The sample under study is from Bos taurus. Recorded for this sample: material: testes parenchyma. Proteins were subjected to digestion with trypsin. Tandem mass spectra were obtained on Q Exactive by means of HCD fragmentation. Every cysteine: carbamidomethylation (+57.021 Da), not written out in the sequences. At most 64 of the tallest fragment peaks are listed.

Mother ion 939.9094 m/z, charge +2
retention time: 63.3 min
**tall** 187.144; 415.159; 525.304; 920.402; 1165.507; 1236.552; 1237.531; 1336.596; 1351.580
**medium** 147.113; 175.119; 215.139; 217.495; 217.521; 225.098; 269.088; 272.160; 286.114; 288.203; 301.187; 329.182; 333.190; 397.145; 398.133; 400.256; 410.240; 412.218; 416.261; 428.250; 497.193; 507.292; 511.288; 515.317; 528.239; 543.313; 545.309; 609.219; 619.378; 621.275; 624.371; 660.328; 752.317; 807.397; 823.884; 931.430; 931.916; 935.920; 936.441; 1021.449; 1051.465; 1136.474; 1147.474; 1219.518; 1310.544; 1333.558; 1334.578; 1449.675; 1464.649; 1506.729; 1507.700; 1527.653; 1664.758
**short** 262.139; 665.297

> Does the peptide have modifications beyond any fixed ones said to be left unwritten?
Yes, this peptide carries acetylation on the N-terminus.

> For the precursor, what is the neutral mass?
That works out to 1877.804 Da: (m/z − 1.00728) × 2.

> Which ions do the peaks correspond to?
y1: 175.119
GNN internal: 286.114
y2: 288.203
b4-H2O: 397.145
b4-NH3: 398.133
b4: 415.159
y3: 416.261
b5: 528.239
y4: 545.309
y5: 660.328
y6: 807.397
y7: 936.441
y8: 1051.465
y9: 1165.507
y10-NH3: 1219.518
y10: 1236.552
y11-H2O: 1333.558
y11: 1351.580
y12: 1464.649

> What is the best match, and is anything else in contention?
[+42.0106]-SGNNLDANDEFDEQLR
Confidence: near certain

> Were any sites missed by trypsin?
Missed cleavages: none.

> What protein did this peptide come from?
17S U2 SnRNP complex component HTATSF1 (HTATSF1, A0A3Q1ML81), residues 2 to 17.